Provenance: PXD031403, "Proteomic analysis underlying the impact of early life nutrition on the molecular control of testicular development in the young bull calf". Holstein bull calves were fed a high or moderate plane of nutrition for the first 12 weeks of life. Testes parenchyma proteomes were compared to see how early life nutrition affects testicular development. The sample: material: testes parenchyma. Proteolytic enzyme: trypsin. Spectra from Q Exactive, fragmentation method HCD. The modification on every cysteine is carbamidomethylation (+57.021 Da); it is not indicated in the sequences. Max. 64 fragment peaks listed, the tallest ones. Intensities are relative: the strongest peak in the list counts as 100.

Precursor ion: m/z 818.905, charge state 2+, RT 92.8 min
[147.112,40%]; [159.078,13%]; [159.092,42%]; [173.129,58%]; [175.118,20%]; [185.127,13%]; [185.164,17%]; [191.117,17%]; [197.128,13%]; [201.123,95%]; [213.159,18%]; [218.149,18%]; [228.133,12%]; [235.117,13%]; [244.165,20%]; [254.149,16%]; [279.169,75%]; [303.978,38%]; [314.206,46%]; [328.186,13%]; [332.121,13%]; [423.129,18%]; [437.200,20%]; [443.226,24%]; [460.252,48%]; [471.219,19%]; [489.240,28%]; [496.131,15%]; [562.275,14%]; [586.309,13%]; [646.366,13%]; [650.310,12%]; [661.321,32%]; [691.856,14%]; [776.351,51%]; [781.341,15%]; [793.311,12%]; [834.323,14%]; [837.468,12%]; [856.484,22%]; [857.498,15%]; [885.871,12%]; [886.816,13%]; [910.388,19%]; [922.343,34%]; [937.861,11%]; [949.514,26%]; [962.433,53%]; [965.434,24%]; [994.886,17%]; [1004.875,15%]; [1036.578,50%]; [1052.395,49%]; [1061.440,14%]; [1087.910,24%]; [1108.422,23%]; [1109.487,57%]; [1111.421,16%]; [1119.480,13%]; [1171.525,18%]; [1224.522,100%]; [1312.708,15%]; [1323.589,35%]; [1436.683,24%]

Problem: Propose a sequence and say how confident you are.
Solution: TVLVDFWDTAGQER [99%]

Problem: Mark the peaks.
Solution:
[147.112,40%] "unknown"; [159.078,13%] "unknown"; [159.092,42%] "immonium W"; [173.129,58%] "a2"; [175.118,20%] "y1"; [185.127,13%] "unknown"; [185.164,17%] "unknown"; [191.117,17%] "unknown"; [197.128,13%] "unknown"; [201.123,95%] "b2"; [213.159,18%] "unknown"; [218.149,18%] "unknown"; [228.133,12%] "unknown"; [235.117,13%] "unknown"; [244.165,20%] "unknown"; [254.149,16%] "unknown"; [279.169,75%] "unknown"; [303.978,38%] "unknown"; [314.206,46%] "b3"; [328.186,13%] "internal LVD"; [332.121,13%] "unknown"; [423.129,18%] "unknown"; [437.200,20%] "unknown"; [443.226,24%] "unknown"; [460.252,48%] "unknown"; [471.219,19%] "unknown"; [489.240,28%] "y4"; [496.131,15%] "unknown"; [562.275,14%] "unknown"; [586.309,13%] "unknown"; [646.366,13%] "unknown"; [650.310,12%] "unknown"; [661.321,32%] "y6"; [691.856,14%] "unknown"; [776.351,51%] "y7"; [781.341,15%] "unknown"; [793.311,12%] "unknown"; [834.323,14%] "unknown"; [837.468,12%] "unknown"; [856.484,22%] "unknown"; [857.498,15%] "unknown"; [885.871,12%] "unknown"; [886.816,13%] "unknown"; [910.388,19%] "unknown"; [922.343,34%] "unknown"; [937.861,11%] "unknown"; [949.514,26%] "unknown"; [962.433,53%] "y8"; [965.434,24%] "unknown"; [994.886,17%] "unknown"; [1004.875,15%] "unknown"; [1036.578,50%] "unknown"; [1052.395,49%] "unknown"; [1061.440,14%] "unknown"; [1087.910,24%] "unknown"; [1108.422,23%] "unknown"; [1109.487,57%] "y9"; [1111.421,16%] "unknown"; [1119.480,13%] "unknown"; [1171.525,18%] "unknown"; [1224.522,100%] "y10"; [1312.708,15%] "unknown"; [1323.589,35%] "y11"; [1436.683,24%] "y12"

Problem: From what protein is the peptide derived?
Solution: RAB, member of RAS onco family like 2B (RABL2B, Q3SZT5), residues 69 to 82.